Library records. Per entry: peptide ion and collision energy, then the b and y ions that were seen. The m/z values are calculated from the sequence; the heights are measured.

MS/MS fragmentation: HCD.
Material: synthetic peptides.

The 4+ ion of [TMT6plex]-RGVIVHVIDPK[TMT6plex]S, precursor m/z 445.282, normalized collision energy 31
{280.684, 11%} (y3++)
{297.862, 16%} (b6+++)
{330.885, 5%} (b7+++)
{338.197, 2%} (y4++)
{368.580, 1%} (b8+++)
{377.760, 12%} (b5++)
{406.922, 26%} (b9+++)
{446.290, 100%} (b6++)
{463.308, 7%} (y2)
{495.824, 28%} (b7++)
{552.366, 2%} (b8++)
{560.361, 42%} (y3)
{609.880, 10%} (b9++)
{655.445, 1%} (b4)
{675.387, 14%} (y4)
{754.514, 6%} (b5)
{788.472, 3%} (y5)

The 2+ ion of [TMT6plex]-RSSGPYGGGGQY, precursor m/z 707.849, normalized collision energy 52
{182.081, 100%} (y1)
{386.271, 32%} (b1)
{439.240, 26%} (b6++)
{467.751, 39%} (b7++)
{473.303, 9%} (b2)
{496.262, 30%} (b8++)
{524.772, 8%} (b9++)
{560.335, 24%} (b3)
{617.357, 53%} (b4)
{714.410, 11%} (b5)
{877.473, 8%} (b6)
{934.494, 5%} (b7)
{991.516, 7%} (b8)
{1048.537, 9%} (b9)
{1105.559, 3%} (b10)

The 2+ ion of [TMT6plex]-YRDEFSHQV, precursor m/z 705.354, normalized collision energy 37
{118.086, 4%} (y1)
{246.145, 16%} (y2)
{383.204, 22%} (y3)
{393.234, 5%} (b1)
{397.206, 14%} (b4++)
{470.236, 5%} (y4)
{470.740, 7%} (b5++)
{514.256, 33%} (b6++)
{549.335, 7%} (b2)
{582.785, 100%} (b7++)
{617.304, 6%} (y5)
{646.815, 74%} (b8++)
{664.362, 29%} (b3)
{793.404, 15%} (b4)
{940.473, 11%} (b5)
{1027.505, 30%} (b6)
{1164.564, 28%} (b7)

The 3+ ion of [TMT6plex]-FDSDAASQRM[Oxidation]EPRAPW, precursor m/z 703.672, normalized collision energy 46
{205.097, 18%} (y1)
{302.150, 85%} (y2)
{373.187, 13%} (y3)
{377.239, 14%} (b1)
{492.266, 39%} (b2)
{529.288, 3%} (y4)
{579.298, 13%} (b3)
{604.299, 12%} (b9++)
{626.341, 71%} (y5)
{694.325, 100%} (b4)
{755.383, 6%} (y6)
{765.362, 37%} (b5)
{836.399, 20%} (b6)
{923.431, 6%} (b7)
{1051.489, 4%} (b8)
{1207.590, 3%} (b9)

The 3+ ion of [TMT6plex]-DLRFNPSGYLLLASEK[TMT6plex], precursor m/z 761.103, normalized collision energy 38
{253.163, 5%} (y2++)
{296.679, 1%} (y3++)
{307.695, 14%} (b3++)
{332.197, 3%} (y4++)
{345.197, 40%} (b1)
{376.276, 73%} (y1)
{381.229, 3%} (b4++)
{438.250, 17%} (b5++)
{458.281, 7%} (b2)
{486.777, 6%} (b6++)
{505.318, 25%} (y2)
{530.293, 13%} (b7++)
{558.804, 59%} (b8++)
{592.350, 61%} (y3)
{614.382, 4%} (b3)
{640.335, 100%} (b9++)
{663.387, 70%} (y4)
{696.877, 71%} (b10++)
{753.419, 35%} (b11++)
{761.451, 16%} (b4)
{776.472, 36%} (y5)
{809.961, 7%} (b12++)
{845.480, 2%} (b13++)
{875.494, 5%} (b5)
{889.556, 14%} (y6)
{969.057, 10%} (y15++)
{1002.640, 4%} (y7)
{1059.578, 1%} (b7)
{1116.600, 10%} (b8)
{1222.724, 1%} (y9)
{1279.663, 11%} (b9)
{1392.747, 5%} (b10)
{1505.831, 3%} (b11)

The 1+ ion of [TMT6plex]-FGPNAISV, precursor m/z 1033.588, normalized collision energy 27
{377.239, 31%} (b1)
{434.260, 22%} (b2)
{531.313, 1%} (b3)
{600.335, 6%} (y6)
{645.356, 18%} (b4)
{657.357, 10%} (y7)
{716.393, 63%} (b5)
{829.477, 100%} (b6)
{916.509, 32%} (b7)

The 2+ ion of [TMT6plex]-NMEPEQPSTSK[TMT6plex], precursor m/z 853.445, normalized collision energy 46
{344.213, 100%} (b1)
{376.276, 18%} (y1)
{463.308, 16%} (y2)
{475.254, 39%} (b2)
{564.355, 9%} (y3)
{604.296, 39%} (b3)
{651.387, 8%} (y4)
{701.349, 5%} (b4)
{748.440, 24%} (y5)
{830.392, 8%} (b5)
{958.450, 3%} (b6)
{1102.594, 2%} (y8)

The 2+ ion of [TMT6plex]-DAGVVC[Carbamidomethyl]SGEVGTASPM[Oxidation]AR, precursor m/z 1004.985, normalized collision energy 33
{175.119, 28%} (y1)
{246.156, 11%} (y2)
{345.197, 78%} (b1)
{416.234, 39%} (b2)
{473.256, 44%} (b3)
{490.244, 11%} (y4)
{572.324, 100%} (b4)
{577.276, 6%} (y5)
{648.313, 6%} (y6)
{671.393, 72%} (b5)
{806.383, 11%} (y8)
{831.423, 22%} (b6)
{905.451, 11%} (y9)
{918.455, 11%} (b7)
{975.477, 6%} (b8)
{1091.515, 6%} (y11)
{1104.519, 28%} (b9)
{1178.547, 6%} (y12)
{1203.588, 17%} (b10)
{1338.578, 11%} (y13)
{1432.694, 6%} (b13)
{1437.646, 6%} (y14)
{1519.726, 11%} (b14)

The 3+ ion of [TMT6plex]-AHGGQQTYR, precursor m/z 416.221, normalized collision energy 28
{175.119, 50%} (y1)
{219.637, 94%} (b2++)
{248.147, 70%} (b3++)
{276.658, 86%} (b4++)
{301.207, 22%} (b1)
{338.182, 27%} (y2)
{340.688, 93%} (b5++)
{404.717, 29%} (b6++)
{438.266, 83%} (b2)
{439.230, 91%} (y3)
{455.241, 14%} (b7++)
{552.309, 51%} (b4)
{567.289, 100%} (y4)
{695.347, 37%} (y5)
{752.369, 24%} (y6)
{809.390, 35%} (y7)